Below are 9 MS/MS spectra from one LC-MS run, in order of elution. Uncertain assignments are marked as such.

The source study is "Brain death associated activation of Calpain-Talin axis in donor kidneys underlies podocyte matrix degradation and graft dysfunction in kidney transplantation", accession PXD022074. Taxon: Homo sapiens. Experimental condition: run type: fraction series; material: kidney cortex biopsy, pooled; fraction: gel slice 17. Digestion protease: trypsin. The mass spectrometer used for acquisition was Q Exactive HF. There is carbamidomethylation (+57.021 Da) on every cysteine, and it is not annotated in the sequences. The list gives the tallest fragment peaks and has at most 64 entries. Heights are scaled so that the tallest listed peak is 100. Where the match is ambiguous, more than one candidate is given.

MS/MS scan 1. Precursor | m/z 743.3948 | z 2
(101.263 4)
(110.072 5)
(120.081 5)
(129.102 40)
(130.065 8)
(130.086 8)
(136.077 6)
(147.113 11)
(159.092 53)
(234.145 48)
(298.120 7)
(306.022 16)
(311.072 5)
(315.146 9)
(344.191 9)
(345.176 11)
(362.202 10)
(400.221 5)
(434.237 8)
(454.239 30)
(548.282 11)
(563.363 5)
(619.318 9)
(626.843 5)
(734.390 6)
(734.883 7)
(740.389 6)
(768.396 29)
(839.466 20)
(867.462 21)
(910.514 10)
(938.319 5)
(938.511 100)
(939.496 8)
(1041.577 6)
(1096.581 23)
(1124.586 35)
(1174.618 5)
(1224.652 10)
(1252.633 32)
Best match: [Delta:H(2)C(2)]-RGVDVSQVAWQSK (confidence 0.65)
Fragment ions: 147.11 y1 +K, 234.15 y2 +S, 362.20 y3 +Q, 548.28 y4 +W, 619.32 y5 +A, 454.24 b4, 768.40 b7 +VSQ, 867.46 b8 +V, 434.24 b8++, 938.51 b9 +A, 1124.59 b10 +W, 1252.63 b11 +Q, 129.10 y1-H2O, 130.09 y1-NH3, 344.19 y3-H2O, 345.18 y3-NH3, 839.47 a8, 910.51 a9, 1096.58 a10, 1224.65 a11, 734.39 prec-H2O++, 734.88 prec-NH3++, 315.15 int(WQ), 159.09 imm(W)

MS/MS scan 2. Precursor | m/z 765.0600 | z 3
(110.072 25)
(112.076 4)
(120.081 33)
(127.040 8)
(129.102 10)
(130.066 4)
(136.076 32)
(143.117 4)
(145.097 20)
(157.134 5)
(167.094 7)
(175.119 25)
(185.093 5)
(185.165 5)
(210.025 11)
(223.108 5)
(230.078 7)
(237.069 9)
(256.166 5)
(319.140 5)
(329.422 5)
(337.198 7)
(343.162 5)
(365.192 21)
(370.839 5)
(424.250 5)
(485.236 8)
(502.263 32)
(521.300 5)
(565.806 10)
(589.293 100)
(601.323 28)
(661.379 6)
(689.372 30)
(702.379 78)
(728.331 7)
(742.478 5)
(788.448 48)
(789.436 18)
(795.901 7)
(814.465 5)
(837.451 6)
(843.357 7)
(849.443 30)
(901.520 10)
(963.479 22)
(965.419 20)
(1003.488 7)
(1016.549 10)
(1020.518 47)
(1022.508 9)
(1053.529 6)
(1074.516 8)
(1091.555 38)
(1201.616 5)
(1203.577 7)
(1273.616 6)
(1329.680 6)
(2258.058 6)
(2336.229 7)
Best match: TKTDGSPKSTSSPVTTYHLQR picked at isotope +2 (confidence 0.30)
Fragment ions: 175.12 y1 +R, 1201.62 y10, 601.32 y10++, 1003.49 b10, 502.26 b10++, 589.29 b12++ +SS, 1022.51 y19-H2O++, 485.24 b5-H2O, 110.07 imm(H), 136.08 imm(Y)

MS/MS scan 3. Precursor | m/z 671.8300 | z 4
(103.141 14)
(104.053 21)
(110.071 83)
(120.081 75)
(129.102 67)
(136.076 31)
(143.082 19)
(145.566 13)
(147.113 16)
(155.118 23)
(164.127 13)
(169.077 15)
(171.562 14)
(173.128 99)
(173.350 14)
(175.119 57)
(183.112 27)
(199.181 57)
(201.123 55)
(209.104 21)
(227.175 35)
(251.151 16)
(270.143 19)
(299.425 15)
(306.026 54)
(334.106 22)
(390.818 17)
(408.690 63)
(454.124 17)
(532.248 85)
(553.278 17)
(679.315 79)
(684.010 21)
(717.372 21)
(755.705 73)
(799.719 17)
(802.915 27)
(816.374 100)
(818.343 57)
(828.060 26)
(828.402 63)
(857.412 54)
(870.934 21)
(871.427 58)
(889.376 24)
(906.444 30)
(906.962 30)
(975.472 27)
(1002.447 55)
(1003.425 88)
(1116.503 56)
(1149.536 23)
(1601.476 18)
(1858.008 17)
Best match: LSSMDVTHAHLVN[Deamidated]KFWHFGGNER picked at isotope +1 (confidence 0.65) / LSSMDVTHAHLVNKFWHFGGNER picked at isotope +2 (confidence 0.20)
Fragment ions for the first candidate: 175.12 y1 +R, 532.25 y5, 679.32 y6 +F, 816.37 y7 +H, 408.69 y7++, 1002.45 y8 +W, 1149.54 y9 +F, 802.92 y13++, 871.43 y14++ +H, 906.96 y15++ +A, 975.47 y16++ +H, 717.37 y18+++ +VT, 755.71 y19+++ +D, 828.40 y21+++ +SM, 857.41 y22+++ +S, 201.12 b2 +LS, 183.11 b2-H2O, 270.14 b3-H2O, 173.13 a2, 209.10 int(HA), 251.15 int(HL), 334.11 int(SMD), 104.05 imm(M), 110.07 imm(H), 120.08 imm(F)

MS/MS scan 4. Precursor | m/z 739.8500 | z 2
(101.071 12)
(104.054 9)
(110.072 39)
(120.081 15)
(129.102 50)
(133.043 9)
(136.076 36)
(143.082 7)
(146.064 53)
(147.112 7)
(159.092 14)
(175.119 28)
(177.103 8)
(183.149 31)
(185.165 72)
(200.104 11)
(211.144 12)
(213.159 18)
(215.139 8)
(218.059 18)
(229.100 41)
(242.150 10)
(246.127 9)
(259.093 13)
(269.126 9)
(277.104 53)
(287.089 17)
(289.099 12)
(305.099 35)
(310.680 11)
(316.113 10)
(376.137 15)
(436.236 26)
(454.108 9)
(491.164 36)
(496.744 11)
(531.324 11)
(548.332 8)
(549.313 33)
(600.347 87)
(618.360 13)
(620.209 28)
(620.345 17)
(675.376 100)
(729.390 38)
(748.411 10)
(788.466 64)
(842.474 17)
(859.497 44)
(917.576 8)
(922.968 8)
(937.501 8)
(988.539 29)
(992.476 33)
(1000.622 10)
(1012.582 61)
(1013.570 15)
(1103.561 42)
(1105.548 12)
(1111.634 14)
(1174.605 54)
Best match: [Delta:H(2)C(2)]-MM[Oxidation]ADEALGSGLVSR (confidence 0.70) / [Delta:H(2)C(2)]-M[Oxidation]MADEALGSGLVSR (confidence 0.15)
Fragment ions for the first candidate: 175.12 y1 +R, 531.32 y5, 618.36 y6 +S, 675.38 y7 +G, 788.47 y8 +L, 859.50 y9 +A, 988.54 y10 +E, 1103.56 y11 +D, 1174.61 y12 +A, 305.10 b2 +[Delta:H(2)C(2)]-MM[Oxidation], 376.14 b3 +A, 491.16 b4 +D, 620.21 b5 +E, 600.35 y6-H2O, 842.47 y9-NH3, 287.09 b2-H2O, 277.10 a2, 185.17 int(LV-CO), 213.16 int(LV), 242.15 int(ALG), 316.11 int(ADE), 104.05 imm(M)

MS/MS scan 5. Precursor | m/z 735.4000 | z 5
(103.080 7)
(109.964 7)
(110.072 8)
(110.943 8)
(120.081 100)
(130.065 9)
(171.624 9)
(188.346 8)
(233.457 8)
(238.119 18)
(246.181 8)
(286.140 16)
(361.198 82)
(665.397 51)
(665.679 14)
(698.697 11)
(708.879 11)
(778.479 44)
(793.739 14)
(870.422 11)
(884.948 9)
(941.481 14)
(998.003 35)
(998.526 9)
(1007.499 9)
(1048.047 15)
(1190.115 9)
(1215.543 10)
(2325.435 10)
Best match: LPAGAVVGIPASFLGDLVINTNHPVVIHGHTVDWR picked at isotope +1 (confidence 0.50) / LPAGAVVGIPASFLGDLVINTN[Deamidated]HPVVIHGHTVDWR (confidence 0.20)
Fragment ions for the first candidate: 361.20 y2 +WR, 870.42 y7, 1007.50 y8 +H, 941.48 y16++, 998.00 y17++ +I, 665.68 y17+++, 698.70 y18+++ +V, 1190.12 y21++ +GDL, 793.74 y21+++, 665.40 b8, 778.48 b9 +I, 286.14 int(LGD), 110.07 imm(H), 120.08 imm(F)

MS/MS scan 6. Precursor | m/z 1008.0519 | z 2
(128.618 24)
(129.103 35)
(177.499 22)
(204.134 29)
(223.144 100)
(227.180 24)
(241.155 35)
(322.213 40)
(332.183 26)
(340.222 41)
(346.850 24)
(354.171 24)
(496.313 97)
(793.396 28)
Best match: [Delta:H(2)C(2)]-ITVVGVGQVGM[Oxidation]ACAISILGK (confidence 0.40)
Fragment ions: 204.13 y2 +GK, 241.16 b2 +[Delta:H(2)C(2)]-IT, 340.22 b3 +V, 496.31 b5 +VG, 129.10 y1-H2O, 223.14 b2-H2O, 322.21 b3-H2O

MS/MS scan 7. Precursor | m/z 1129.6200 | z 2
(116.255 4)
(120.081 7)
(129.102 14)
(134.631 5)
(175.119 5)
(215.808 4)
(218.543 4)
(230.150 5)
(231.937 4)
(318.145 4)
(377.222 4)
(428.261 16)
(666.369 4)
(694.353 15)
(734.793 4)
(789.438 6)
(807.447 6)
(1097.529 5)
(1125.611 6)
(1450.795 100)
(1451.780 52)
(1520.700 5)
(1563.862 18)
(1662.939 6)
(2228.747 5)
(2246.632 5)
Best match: TKFSMVLPEVEAALAEIPGVR picked at isotope +1 (confidence 0.90)
Matched intensity: 62%; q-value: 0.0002
Fragment ions: 175.12 y1 +R, 428.26 y4 +PGV, 1125.61 y11, 1450.80 y14 +PEV, 1563.86 y15 +L, 1662.94 y16 +V, 230.15 b2 +TK, 377.22 b3 +F, 694.35 b6 +SMV, 807.45 b7 +L, 789.44 b7-H2O, 120.08 imm(F)

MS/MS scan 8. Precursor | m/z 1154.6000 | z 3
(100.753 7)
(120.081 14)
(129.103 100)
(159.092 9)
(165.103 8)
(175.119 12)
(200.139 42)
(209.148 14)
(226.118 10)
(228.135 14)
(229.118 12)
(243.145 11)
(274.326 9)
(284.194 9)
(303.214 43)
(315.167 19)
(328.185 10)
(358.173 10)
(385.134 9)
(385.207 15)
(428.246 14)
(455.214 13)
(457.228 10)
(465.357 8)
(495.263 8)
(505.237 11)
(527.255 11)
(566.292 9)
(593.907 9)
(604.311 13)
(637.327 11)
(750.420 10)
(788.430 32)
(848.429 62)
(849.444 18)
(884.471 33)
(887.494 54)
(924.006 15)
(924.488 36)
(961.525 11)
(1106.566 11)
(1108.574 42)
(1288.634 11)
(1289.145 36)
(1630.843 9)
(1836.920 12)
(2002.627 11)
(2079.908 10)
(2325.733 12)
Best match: AKDLVELDPEVEGTKPSATEMIWAVLAAFNKS picked at isotope +2 (confidence 0.90)
Matched intensity: 28%; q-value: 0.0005
Fragment ions: 495.26 y4, 566.29 y5 +A, 637.33 y6 +A, 750.42 y7 +L, 1288.63 y24++, 1630.84 y30++, 200.14 b2 +AK, 315.17 b3 +D, 428.25 b4 +L, 884.47 b8, 328.19 int(DLV), 455.21 int(ELDP), 457.23 int(DLVE), 120.08 imm(F), 159.09 imm(W), 1289.15 y24++ isotope

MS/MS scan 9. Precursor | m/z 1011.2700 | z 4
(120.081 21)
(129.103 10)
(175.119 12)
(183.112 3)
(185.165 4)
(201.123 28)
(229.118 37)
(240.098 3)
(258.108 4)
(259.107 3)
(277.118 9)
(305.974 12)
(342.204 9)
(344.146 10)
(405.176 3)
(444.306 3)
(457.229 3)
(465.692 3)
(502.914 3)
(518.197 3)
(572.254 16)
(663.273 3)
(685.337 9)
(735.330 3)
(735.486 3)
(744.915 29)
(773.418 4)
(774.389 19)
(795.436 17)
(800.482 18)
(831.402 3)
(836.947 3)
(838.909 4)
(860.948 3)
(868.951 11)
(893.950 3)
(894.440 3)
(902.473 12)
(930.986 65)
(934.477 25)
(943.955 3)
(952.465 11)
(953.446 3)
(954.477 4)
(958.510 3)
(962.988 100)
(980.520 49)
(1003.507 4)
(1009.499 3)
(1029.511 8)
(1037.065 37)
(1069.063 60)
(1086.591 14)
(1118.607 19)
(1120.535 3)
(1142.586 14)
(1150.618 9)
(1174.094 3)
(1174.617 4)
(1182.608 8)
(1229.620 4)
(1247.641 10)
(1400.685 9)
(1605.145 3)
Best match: DLIDDLKSELSGNFEQVIVGMM[Oxidation]TPTVLYDVQELRR picked at isotope +2 (confidence 0.80) / DLIDDLKSELSGNFEQVIVGM[Oxidation]MTPTVLYDVQELRR picked at isotope +2 (confidence 0.15)
Fragment ions for the first candidate: 175.12 y1 +R, 444.31 y3 +LR, 800.48 y6 +VQE, 744.92 y12++, 795.44 y13++ +T, 868.95 y14++ +M[Oxidation], 934.48 y15++ +M, 962.99 y16++ +G, 1069.06 y18++ +IV, 1118.61 y19++ +V, 1182.61 y20++ +Q, 229.12 b2 +DL, 342.20 b3 +I, 457.23 b4 +D, 572.25 b5 +D, 685.34 b6 +L, 1029.51 b9 +KSE, 1142.59 b10 +L, 1229.62 b11 +S, 1400.69 b13 +GN, 774.39 b14++ +F, 838.91 b15++ +E, 952.47 b17++ +QV, 1174.62 y9-NH3, 902.47 y15-CH4SO++, 930.99 y16-CH4SO++, 954.48 y16-NH3++, 1003.51 y17-H2O++, 1037.07 y18-CH4SO++, 1086.59 y19-CH4SO++, 1174.09 y20-NH3++, 943.96 b17-NH3++, 201.12 a2, 240.10 int(EQ-H2O), 258.11 int(EQ), 259.11 int(SGN), 277.12 int(FE), 344.15 int(IDD), 405.18 int(FEQ), 120.08 imm(F)